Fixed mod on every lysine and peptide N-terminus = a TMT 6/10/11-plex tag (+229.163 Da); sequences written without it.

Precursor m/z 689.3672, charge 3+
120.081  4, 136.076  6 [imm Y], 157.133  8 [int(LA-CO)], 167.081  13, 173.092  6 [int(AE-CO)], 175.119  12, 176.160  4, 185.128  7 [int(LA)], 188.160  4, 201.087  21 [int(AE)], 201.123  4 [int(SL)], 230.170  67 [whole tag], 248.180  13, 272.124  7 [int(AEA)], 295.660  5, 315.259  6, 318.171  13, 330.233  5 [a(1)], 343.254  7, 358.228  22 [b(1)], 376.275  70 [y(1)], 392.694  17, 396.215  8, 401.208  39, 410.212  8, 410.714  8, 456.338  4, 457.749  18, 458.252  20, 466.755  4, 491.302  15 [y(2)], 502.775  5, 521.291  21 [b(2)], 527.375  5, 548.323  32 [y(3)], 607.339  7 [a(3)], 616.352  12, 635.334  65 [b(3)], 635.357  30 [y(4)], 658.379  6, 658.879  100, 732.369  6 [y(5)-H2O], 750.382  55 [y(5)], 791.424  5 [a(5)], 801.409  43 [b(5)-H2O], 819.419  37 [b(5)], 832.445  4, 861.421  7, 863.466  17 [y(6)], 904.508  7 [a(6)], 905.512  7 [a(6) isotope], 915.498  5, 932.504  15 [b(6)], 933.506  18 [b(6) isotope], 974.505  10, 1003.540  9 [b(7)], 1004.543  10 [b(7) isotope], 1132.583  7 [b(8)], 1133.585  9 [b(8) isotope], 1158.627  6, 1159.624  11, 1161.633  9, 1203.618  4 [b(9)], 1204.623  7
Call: QYNPSLAEAIDSGDK (0.99)
Modified residues: only the fixed ones | Elemental formula: C84[13C]8H146N20[15N]2O31 | Mass error: +3.1 ppm | Cleavages seen: 13 of 14 | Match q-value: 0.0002 | Protein: AT13091p (rngo, Q9VXF9) | Protein positions: 159-173 | Protein's organism: Drosophila melanogaster | Order not shown by the fragments: P4-S5

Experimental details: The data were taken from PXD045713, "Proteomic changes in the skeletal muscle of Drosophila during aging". This one is from Drosophila melanogaster. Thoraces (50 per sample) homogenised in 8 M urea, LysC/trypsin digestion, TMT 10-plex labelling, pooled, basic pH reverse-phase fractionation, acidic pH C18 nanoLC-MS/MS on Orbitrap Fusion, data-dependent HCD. Conditions of this sample: run type: fraction series; strain: w1118; material: thorax (skeletal muscle), male; mixed conditions: age 1 week and 8 weeks; fraction: 9. Digestion: trypsin. Instrument used: Orbitrap Fusion. Fragmentation used: HCD.